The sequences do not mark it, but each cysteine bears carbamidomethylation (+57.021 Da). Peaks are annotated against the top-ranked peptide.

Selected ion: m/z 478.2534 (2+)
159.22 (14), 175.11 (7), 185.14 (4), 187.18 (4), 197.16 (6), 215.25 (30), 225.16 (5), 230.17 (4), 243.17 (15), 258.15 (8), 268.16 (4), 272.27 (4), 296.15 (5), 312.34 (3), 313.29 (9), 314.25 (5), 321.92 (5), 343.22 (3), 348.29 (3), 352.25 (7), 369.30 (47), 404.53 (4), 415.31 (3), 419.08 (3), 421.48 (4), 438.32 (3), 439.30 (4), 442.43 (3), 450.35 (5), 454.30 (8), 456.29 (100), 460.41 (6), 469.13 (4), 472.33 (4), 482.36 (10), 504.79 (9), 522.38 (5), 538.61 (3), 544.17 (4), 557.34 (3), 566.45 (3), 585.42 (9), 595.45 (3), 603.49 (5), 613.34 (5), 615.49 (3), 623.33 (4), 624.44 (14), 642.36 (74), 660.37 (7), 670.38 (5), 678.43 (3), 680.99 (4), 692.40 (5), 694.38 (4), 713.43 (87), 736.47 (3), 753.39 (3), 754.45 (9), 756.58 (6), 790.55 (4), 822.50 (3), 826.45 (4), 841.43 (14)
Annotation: 456.29: y4; 713.43: y6; 642.36: y5; 369.30: y3; 215.25: a2; 243.17: b2; 159.22: W immonium; 624.44: y5-H2O; 482.36: b4-H2O; 352.25: y3-NH3; 175.11: y1; 314.25: b3; 296.15: b3-H2O; 225.16: b2-H2O; 472.33: a4; 439.30: y4-NH3; 272.27: y2; 826.45: y7; 438.32: y4-H2O; 753.39: a7
Proposed peptide: ELAWSPPR
Match confidence: 0.99
Mass error: -0.1 ppm
Matched intensity: 67%
Cleavages seen: 7 of 7
Precursor neutral mass: 954.492 Da

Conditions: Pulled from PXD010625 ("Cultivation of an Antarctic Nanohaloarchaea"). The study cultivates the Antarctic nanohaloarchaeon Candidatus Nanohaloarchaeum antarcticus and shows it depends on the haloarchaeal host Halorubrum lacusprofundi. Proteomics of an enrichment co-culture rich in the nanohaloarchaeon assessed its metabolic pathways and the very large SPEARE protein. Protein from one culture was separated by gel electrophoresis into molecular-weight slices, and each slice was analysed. Sample conditions: run type: fraction series; organism: Candidatus Nanohaloarchaeum antarcticus with Halorubrum lacusprofundi (enrichment co-culture); material: cells (whole cell protein extract); extract: SDS-PAGE gel slice, in-gel trypsin digest; fraction: gel slice 95-175 kDa. The digestion used trypsin. The measurements were made on Orbitrap Fusion Lumos. MS2 resolution: low (0.5 m/z tolerance).